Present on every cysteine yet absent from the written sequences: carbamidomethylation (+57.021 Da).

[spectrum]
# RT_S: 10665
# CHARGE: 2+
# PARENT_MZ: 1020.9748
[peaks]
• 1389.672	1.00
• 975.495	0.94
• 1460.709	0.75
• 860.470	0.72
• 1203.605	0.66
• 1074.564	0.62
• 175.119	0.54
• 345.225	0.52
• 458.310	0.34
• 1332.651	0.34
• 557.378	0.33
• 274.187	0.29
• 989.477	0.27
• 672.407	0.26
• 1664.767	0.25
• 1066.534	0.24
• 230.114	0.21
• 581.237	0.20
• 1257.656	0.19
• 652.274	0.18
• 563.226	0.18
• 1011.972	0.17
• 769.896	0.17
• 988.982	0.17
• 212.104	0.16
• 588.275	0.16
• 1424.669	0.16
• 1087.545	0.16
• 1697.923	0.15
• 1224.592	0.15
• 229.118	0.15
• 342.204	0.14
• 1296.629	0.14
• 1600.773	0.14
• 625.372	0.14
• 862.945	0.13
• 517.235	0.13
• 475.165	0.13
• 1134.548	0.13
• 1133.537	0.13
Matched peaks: 175.119 y1, 274.187 y2, 345.225 y3, 458.310 y4, 557.378 y5, 672.407 y6, 860.470 y8, 975.495 y9, 1074.564 y10, 1203.605 y11, 1332.651 y12, 1389.672 y13, 1460.709 y14, 1664.767 y16, 230.114 b3, 581.237 b6, 652.274 b7, 1600.773 y16-CH4SO, 212.104 b3-H2O, 563.226 b6-H2O, 588.275 b7-CH4SO, 988.982 p-CH4SO^2+, 1011.972 p-H2O^2+, 229.118 int(EV), 989.477 p-CH4SO^2+ isotope
Interpretation: AASFGM(+15.99)AGEEVDGMDVLAVR (prob. 99%)
Mods: oxidation on M6; Precursor mass error: +2.9 ppm; Cleavages seen: 15 of 19; Observed mass: 2039.935 Da

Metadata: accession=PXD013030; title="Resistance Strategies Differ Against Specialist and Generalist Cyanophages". The sample: organism: Synechococcus; treatment: cyanophage infection. Proteolytic enzyme: trypsin. Instrument = Q Exactive; fragmentation = HCD.